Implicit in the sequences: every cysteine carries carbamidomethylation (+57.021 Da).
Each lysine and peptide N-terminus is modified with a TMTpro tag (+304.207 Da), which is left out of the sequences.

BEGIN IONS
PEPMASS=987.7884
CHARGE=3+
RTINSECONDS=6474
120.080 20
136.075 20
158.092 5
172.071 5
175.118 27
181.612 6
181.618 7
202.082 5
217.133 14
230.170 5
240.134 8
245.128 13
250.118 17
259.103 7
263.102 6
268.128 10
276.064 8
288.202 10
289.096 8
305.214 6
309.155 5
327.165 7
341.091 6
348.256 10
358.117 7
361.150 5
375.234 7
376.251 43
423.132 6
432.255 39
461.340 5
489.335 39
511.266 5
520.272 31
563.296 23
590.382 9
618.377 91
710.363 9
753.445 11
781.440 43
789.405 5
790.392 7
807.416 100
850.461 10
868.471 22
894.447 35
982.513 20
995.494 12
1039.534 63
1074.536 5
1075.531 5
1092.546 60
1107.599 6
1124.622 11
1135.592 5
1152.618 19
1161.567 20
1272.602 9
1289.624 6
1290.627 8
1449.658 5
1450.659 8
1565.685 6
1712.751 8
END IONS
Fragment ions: 175.12: y1, 288.20: y2, 375.23: y3, 432.26: y4, 563.30: y5, 710.36: y6, 807.42: y7, 894.45: y8, 995.49: y9, 1092.55: y10, 376.25: b1, 489.34: b2, 618.38: b3, 781.44: b4, 868.47: b5, 982.51: b6, 1039.53: b7, 1152.62: b8, 158.09: y1-NH3, 789.41: y7-H2O, 790.39: y7-NH3, 1074.54: y10-H2O, 1161.57: y11-H3PO4, 1289.62: y12-H3PO4, 1449.66: y13-H3PO4, 850.46: b5-H2O, 1135.59: b8-NH3, 348.26: a1, 461.34: a2, 590.38: a3, 753.45: a4, 1124.62: a8, 172.07: NG internal, 202.08: SN internal, 217.13: PF-CO internal, 245.13: PF internal, 259.10: SNG internal, 263.10: FD internal, 276.06: DC internal, 289.10: CQ internal, 423.13: FDC internal, 120.08: F immonium, 136.08: Y immonium, 305.21: intact tag, 1075.53: y10-H2O M+1, 1290.63: y12-H3PO4 M+1, 1450.66: y13-H3PO4 M+1
Proposed sequence: ALEYSNGIFDCQS[Phospho]PTSPFMGSLR (99%)
Modified residues: phosphorylation on S13 | Calculated monoisotopic mass: 2960.3410 Da | Precursor mass error: +0.8 ppm | Share of listed intensity explained: 86% | Precursor neutral mass: 2960.343 Da | Residues the ladder does not order: F9-S13

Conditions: The sample originates from Homo sapiens. Experimental condition: strain: RPE1; material: cells; tmt mix: wild type and Cdh1 mutant, barasertib and untreated. Peptides were generated by digestion with trypsin. The instrument in this experiment was Orbitrap Eclipse; ions were fragmented by HCD.